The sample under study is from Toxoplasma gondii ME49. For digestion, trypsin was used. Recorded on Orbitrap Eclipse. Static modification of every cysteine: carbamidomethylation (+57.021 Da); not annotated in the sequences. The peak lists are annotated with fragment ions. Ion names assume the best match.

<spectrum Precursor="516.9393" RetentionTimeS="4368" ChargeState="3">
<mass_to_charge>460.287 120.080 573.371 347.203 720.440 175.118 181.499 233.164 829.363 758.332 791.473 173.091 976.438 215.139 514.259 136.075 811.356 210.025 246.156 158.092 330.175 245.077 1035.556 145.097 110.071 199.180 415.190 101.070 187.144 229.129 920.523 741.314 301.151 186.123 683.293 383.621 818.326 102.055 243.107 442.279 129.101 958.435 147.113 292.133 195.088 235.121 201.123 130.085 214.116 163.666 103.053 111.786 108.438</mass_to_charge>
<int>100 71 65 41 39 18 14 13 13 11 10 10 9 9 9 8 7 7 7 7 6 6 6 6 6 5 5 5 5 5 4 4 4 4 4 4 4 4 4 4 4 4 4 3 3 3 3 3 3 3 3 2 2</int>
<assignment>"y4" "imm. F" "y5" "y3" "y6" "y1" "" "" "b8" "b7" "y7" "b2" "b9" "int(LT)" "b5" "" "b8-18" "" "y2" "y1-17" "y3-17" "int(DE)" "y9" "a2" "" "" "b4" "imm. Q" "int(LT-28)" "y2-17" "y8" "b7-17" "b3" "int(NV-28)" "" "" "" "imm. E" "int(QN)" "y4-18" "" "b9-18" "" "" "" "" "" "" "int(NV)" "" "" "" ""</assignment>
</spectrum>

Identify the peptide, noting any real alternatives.
TAQNVDEAFILTAR (prob. 99%)

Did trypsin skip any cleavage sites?
No.